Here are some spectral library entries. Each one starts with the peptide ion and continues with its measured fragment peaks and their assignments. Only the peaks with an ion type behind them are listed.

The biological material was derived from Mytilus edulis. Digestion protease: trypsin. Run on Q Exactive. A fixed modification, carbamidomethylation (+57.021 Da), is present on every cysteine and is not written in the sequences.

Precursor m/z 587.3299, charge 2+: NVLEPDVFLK
{84.04, 11}[Imm-E-H2O] {84.08, 29}[Imm-K-NH3] {86.10, 100}[Imm-L/I] {88.04, 11}[Imm-D] {120.08, 64}[Imm-F]
{129.10, 35}[y1-H2O] {130.09, 12}[y1-NH3] {147.11, 20}[y1] {186.12, 100}[a2] {213.09, 23}[internal-PD]
{214.12, 31}[b2] {215.14, 8}[internal-LE-CO] {243.13, 9}[internal-LE] {312.16, 20}[internal-PDV] {327.20, 9}[b3]
{407.26, 13}[y3] {459.22, 10}[internal-PDVF] {506.33, 9}[y4] {718.41, 41}[y6] {829.44, 11}[y7-H2O]
{847.45, 13}[y7] {960.54, 19}[y8]
Est. probability: 99%

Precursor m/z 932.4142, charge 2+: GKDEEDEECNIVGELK
{129.10, 81}[y1-H2O] {147.11, 27}[y1] {186.12, 17}[b2] {245.08, 17}[internal-DE] {260.20, 52}[y2]
{283.14, 13}[b3-H2O] {301.15, 37}[b3] {374.12, 16}[internal-DEE] {430.19, 11}[b4] {446.26, 100}[y4]
{545.33, 65}[y5] {559.23, 14}[b5] {658.41, 13}[y6] {674.26, 32}[b6] {772.45, 13}[y7]
{803.31, 13}[b7] {1061.54, 33}[y9] {1190.57, 43}[y10] {1206.42, 14}[b10] {1305.59, 79}[y11]
{1319.49, 29}[b11] {1418.55, 16}[b12] {1434.64, 18}[y12] {1563.69, 32}[y13] {1678.71, 44}[y14]
Est. probability: 99%

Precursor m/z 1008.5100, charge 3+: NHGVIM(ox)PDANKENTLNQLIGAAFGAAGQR
{235.08, 20}[b2-NH3] {252.11, 38}[b2] {292.10, 11}[b3-NH3] {309.13, 24}[b3] {408.20, 31}[b4]
{521.28, 21}[b5] {559.30, 17}[y6] {668.32, 27}[b6] {706.36, 14}[y7] {777.40, 22}[y8]
{848.44, 25}[y9] {905.46, 100}[y10] {1018.54, 70}[y11] {1131.62, 30}[y12] {1259.68, 18}[y13]
{1373.73, 28}[y14] {1374.72, 29}[y14 isotope] {1486.82, 9}[y15]
Est. probability: 99%